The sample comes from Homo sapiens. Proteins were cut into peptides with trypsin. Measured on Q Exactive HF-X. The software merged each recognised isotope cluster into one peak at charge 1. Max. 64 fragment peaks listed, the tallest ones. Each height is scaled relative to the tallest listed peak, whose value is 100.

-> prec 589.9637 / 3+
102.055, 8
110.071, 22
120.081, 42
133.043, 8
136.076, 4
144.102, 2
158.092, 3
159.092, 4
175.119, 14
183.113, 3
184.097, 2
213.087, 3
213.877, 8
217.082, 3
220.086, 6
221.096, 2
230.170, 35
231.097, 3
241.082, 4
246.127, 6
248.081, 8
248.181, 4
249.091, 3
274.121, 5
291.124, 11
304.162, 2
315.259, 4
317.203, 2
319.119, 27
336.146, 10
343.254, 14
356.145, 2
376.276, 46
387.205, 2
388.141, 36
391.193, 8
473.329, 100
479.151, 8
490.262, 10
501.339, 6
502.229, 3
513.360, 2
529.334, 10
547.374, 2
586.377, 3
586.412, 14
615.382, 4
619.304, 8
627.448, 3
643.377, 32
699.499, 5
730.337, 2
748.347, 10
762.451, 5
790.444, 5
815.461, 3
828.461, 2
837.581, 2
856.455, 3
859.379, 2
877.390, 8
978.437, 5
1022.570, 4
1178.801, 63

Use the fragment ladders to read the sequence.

Precursor neutral mass is 1766.869 Da (m/z 589.9637, charge state 3+).

Start at 19.018 (water plus a proton) and follow the y series from the C-terminus:
y1 175.119: +156.101 = R
y2 304.162: +129.043 = E
y3 391.193: +87.031 = S
y4 490.262: +99.069 = V
y5 619.304: +129.042 = E
y6 748.347: +129.043 = E
y7 877.390: +129.043 = E
y8 978.437: +101.047 = T
MH+ - last y ion: 789.44 = an unassigned stretch

b-ion series, N-terminus onward, starting at 1.007 (a proton):
b1 343.254: +342.247 = L/I with the terminal +229.16
b2 529.334: +186.080 = W
b3 643.377: +114.043 = N
b4 790.444: +147.067 = F

The peptide that matches is [TMT6plex]-LWNFTEEEVSER, with a calculated mass of 1766.868 Da. These steps cannot tell L from I.

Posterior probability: 0.99
Peaks accounted for: 102.055 = imm. E, 120.081 = imm. F, 158.092 = y1-NH3+, 159.092 = imm. W, 175.119 = y1+, 230.170 = tag ion, 304.162 = y2+, 315.259 = a1+, 343.254 = b1+, 391.193 = y3+, 490.262 = y4+, 501.339 = a2+, 529.334 = b2+, 615.382 = a3+, 619.304 = y5+, 643.377 = b3+, 730.337 = y6-H2O+, 748.347 = y6+, 762.451 = a4+, 790.444 = b4+, 859.379 = y7-H2O+, 877.390 = y7+, 978.437 = y8+